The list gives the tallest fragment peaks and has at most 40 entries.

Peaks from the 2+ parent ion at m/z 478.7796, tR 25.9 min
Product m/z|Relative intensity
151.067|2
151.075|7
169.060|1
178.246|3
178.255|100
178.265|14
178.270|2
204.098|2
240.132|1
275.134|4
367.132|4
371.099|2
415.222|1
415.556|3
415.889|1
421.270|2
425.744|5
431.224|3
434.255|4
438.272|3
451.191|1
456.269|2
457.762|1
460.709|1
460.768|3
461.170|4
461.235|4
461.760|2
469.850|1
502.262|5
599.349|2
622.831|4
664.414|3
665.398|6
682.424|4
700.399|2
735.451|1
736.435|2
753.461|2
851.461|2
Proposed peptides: {"QKVVAGVANA": "99%"}
Mods: none; Elemental formula: C41H73N13O13; Monoisotopic mass: 955.5451 Da; Order not fixed by the main ion series: Q1-K2, G6-V7
Fragment annotation: y2 at 204.10, y3 at 275.13, y5 at 431.22, y6 at 502.26, y8 at 700.40, b7 at 682.42, b8 at 753.46, b9^2 at 434.26, b2-NH3 at 240.13, b4-NH3 at 438.27, b7-H2O at 664.41, b7-NH3 at 665.40, b8-H2O at 735.45, b8-NH3 at 736.44, b9-NH3^2 at 425.74

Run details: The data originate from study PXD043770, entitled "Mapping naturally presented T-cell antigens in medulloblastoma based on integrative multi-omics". The material is from Homo sapiens. Peptides analyzed as is, no protease digest. Fragmentation: CID; instrument: Orbitrap Fusion Lumos.